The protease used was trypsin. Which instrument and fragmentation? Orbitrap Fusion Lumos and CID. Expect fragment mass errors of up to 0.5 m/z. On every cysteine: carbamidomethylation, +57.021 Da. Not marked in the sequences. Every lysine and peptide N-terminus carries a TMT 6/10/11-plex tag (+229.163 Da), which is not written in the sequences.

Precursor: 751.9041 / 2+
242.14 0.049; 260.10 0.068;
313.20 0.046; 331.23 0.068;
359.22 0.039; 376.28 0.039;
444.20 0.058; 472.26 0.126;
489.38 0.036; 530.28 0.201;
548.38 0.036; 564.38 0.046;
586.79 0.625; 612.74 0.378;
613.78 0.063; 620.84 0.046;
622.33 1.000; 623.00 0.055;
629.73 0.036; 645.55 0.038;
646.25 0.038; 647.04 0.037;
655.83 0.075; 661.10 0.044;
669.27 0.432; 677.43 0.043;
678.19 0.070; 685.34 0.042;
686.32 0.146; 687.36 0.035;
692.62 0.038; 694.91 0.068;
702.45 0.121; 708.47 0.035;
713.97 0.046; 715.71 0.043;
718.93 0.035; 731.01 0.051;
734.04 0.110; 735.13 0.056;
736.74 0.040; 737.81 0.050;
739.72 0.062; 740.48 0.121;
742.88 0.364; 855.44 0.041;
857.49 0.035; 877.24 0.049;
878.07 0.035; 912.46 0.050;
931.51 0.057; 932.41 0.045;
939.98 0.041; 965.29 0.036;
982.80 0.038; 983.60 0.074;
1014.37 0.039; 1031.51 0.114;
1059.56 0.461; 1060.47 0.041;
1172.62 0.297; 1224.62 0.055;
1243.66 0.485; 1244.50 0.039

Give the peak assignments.
1243.66 b(10)
1059.56 b(8)
742.88 precursor-H2O^2+
1172.62 b(9)
472.26 b(2)
740.48 b(5)
1031.51 y(10)
260.10 y(2)
444.20 y(4)
912.46 b(7)
242.14 y(2)-H2O
313.20 y(3)-H2O
1060.47 b(8) iso1
855.44 b(6)
1244.50 b(10) iso1
359.22 b(1)

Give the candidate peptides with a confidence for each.
EIGPNDGFLAQL - high